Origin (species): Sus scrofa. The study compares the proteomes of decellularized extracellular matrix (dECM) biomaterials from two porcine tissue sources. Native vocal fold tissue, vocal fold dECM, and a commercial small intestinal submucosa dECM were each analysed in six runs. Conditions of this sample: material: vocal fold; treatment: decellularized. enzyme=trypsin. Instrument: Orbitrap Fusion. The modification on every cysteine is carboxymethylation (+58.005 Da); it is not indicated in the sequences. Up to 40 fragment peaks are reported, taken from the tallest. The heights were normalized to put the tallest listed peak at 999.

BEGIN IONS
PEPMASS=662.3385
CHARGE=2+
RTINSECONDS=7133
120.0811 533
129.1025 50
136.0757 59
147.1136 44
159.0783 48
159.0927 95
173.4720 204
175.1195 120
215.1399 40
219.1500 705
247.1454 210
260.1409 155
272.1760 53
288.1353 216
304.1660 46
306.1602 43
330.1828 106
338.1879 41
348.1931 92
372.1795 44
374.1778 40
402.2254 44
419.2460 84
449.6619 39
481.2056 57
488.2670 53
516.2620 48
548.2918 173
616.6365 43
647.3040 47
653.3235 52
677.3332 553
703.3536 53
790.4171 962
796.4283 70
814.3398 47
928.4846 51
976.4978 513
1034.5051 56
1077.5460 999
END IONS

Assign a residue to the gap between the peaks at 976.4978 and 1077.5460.
Spacing 101.0482 -> threonine (T), residue mass 101.0477.

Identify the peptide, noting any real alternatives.
* FVTWIEEIMR (prob. 99%)

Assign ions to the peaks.
120.0811: Imm-F, 159.0927: Imm-W, 175.1195: y(1), 219.1500: a(2), 247.1454: b(2), 260.1409: int. TW-CO, 288.1353: int. TW, 306.1602: y(2), 330.1828: b(3)-H2O, 348.1931: b(3), 372.1795: int. IEE, 374.1778: int. EIM, 419.2460: y(3), 516.2620: b(4)-H2O, 548.2918: y(4), 677.3332: y(5), 790.4171: y(6), 976.4978: y(7), 1077.5460: y(8)